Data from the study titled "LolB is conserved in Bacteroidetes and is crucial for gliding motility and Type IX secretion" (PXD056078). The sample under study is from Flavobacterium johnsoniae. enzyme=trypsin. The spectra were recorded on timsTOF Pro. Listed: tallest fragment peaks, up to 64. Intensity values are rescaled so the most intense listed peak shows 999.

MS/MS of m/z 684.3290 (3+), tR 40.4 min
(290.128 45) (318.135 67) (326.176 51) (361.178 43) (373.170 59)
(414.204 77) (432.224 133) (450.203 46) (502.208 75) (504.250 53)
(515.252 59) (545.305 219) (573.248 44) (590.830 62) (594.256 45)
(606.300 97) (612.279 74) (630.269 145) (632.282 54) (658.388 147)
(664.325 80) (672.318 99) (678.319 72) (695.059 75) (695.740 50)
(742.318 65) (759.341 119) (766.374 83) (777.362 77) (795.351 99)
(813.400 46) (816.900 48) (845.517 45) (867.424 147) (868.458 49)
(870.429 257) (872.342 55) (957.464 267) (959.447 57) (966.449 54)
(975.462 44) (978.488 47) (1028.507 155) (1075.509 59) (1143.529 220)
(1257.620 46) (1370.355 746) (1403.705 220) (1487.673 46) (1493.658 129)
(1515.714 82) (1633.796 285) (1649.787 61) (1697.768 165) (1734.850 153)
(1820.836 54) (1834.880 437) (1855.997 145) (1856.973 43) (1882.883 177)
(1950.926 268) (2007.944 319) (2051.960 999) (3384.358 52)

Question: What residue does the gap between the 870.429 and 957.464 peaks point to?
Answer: Measured gap 87.035 versus residue mass 87.032: a match to serine (S).

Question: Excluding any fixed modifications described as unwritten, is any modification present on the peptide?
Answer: No.

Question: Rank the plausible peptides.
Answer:
- TDTTTQFIDASGEDFFKK: secure

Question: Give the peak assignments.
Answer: 1834.880 y16; 957.464 y8; 870.429 y7; 1403.705 y12; 1143.529 y10; 1028.507 y9; 867.424 y15^2; 630.269 b6-H2O; 795.351 b7; 766.374 y13^2; 502.208 b5-H2O; 678.319 precursor-H2O^3; 318.135 b3; 966.449 y17-H2O^2; 816.900 y14^2; 813.400 y6; 975.462 y17^2

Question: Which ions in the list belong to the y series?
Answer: y6, y7, y8, y9, y10, y12, y13, y14, y15, y16 and y17.

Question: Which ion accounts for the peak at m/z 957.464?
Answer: For m/z 957.464, the assignment is y8: the last 8 residues (SGEDFFKK), charge 1+.

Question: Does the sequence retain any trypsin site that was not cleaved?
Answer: Yes; the enzyme missed 1, after K17.